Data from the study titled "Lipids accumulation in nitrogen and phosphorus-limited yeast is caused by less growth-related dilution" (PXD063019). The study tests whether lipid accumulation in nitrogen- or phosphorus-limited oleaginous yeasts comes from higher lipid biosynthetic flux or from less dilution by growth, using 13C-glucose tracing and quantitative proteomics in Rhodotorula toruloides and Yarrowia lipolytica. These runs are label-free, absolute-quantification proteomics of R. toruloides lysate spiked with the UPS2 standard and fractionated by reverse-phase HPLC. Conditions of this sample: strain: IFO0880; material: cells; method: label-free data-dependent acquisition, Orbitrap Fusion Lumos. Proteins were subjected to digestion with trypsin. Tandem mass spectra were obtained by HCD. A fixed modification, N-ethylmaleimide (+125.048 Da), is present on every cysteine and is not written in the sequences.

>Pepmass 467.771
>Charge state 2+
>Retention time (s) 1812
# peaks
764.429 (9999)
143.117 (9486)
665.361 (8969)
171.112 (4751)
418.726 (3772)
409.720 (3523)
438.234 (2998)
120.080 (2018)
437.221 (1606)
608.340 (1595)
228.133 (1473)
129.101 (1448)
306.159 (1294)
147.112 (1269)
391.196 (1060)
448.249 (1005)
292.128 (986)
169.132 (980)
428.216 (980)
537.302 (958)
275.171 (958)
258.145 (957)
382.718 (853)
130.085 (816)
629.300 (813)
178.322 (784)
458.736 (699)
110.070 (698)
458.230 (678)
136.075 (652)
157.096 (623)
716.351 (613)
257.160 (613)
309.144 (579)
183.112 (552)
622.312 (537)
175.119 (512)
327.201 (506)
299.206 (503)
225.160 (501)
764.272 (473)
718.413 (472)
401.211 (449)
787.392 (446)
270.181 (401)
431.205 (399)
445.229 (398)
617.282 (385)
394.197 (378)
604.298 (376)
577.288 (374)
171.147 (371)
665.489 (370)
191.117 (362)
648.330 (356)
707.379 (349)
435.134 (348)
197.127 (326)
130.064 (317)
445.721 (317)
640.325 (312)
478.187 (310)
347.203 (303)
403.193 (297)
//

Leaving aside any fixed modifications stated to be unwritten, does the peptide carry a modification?
No, there is none to report.

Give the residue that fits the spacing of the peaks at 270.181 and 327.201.
A residue mass of 57.021, that of glycine (G), matches the observed gap of 57.020.

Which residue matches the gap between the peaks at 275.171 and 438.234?
The residue matching the gap of 163.063 is tyrosine (Y), residue mass 163.063.

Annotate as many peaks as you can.
147.112 (y1 +K); 275.171 (y2 +Q); 438.234 (y3 +Y); 537.302 (y4 +V); 608.340 (y5 +A); 665.361 (y6 +G); 764.429 (y7 +V); 382.718 (y7++); 171.112 (b2 +AV); 270.181 (b3 +V); 327.201 (b4 +G); 129.101 (y1-H2O); 130.085 (y1-NH3); 257.160 (y2-H2O); 258.145 (y2-NH3); 648.330 (y6-NH3); 143.117 (a2); 299.206 (a4); 157.096 (internal VG); 228.133 (internal VGA); 292.128 (internal YQ); 391.196 (internal VYQ); 136.075 (imm. Y)

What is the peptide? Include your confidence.
AVVGAVYQK
How sure: almost certain

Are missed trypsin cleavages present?
None were missed.

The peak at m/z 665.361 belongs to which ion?
It is y6 at m/z 665.361: the last 6 residues (GAVYQK), charge 1+.